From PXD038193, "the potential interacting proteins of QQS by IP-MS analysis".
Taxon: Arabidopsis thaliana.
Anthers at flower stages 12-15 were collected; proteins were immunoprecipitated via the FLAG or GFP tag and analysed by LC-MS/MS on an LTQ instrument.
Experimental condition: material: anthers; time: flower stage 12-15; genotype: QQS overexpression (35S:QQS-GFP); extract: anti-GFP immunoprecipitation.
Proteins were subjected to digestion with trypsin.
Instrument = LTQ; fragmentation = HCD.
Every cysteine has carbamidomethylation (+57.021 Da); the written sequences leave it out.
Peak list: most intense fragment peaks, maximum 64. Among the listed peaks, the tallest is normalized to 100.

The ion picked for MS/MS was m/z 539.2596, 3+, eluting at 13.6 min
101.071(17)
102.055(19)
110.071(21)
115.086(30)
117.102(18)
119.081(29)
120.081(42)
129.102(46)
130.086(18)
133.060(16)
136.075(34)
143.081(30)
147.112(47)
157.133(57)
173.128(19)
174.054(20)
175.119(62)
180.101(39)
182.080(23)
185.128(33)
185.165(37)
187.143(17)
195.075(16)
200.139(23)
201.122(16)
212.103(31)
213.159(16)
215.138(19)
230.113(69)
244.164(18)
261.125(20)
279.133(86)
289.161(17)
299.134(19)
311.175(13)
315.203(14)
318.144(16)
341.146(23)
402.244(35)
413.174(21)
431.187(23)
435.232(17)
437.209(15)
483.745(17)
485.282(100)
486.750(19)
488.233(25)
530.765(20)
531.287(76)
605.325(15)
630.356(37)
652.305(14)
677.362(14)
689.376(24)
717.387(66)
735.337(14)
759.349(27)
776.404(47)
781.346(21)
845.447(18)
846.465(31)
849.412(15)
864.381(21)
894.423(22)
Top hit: TQSNPNEQSVELNR
Conf.: firm
Modifications: none
Molecular formula: C64H106N22O27
Precursor error: -1.7 ppm
Explained intensity: 29%
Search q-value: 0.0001
Source protein: Photosystem II reaction center protein L (psbL, P60129)
Species: Arabidopsis thaliana
Precursor neutral mass: 1614.757 Da
Labelled peaks: y4 at 531.29; b2 at 230.11; y6 at 717.39; y1 at 175.12; y5 at 630.36; y3 at 402.24; b2-H2O at 212.10; int. PNE at 341.15; b4 at 431.19; b4-H2O at 413.17; b3-H2O at 299.13; Imm-E at 102.06; y7 at 845.45; Imm-Q at 101.07; y2 at 289.16